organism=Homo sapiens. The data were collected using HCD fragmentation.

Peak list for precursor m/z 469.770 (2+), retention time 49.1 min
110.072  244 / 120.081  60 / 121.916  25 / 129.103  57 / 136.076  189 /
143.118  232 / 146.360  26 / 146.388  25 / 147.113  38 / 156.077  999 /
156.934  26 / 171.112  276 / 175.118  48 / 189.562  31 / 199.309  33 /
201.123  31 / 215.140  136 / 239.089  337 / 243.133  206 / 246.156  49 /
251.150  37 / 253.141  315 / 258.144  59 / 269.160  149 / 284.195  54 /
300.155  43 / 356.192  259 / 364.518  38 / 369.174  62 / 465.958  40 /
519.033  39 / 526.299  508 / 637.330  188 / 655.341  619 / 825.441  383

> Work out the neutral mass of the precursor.
937.525 Da, from (m/z − 1.00728) × 2.

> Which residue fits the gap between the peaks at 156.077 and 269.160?
Subtraction gives 113.083, which matches the residue mass of leucine or isoleucine (L/I) (113.084).

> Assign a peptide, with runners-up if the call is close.
LGIEGLSLH
Probability correct: 99%

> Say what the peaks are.
H immonium = 110.072, a2 = 143.118, y1 = 156.077, b2 = 171.112, int. LS = 201.123, int. IE-CO = 215.140, int. IE = 243.133, y2-H2O = 251.150, int. GLS = 258.144, y2 = 269.160, b3 = 284.195, int. GIE = 300.155, y3 = 356.192, y5 = 526.299, y6-H2O = 637.330, y6 = 655.341, y8 = 825.441

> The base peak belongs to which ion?
The peak at m/z 156.077 is assigned to y1, which represents the last residue (H), charge 1+.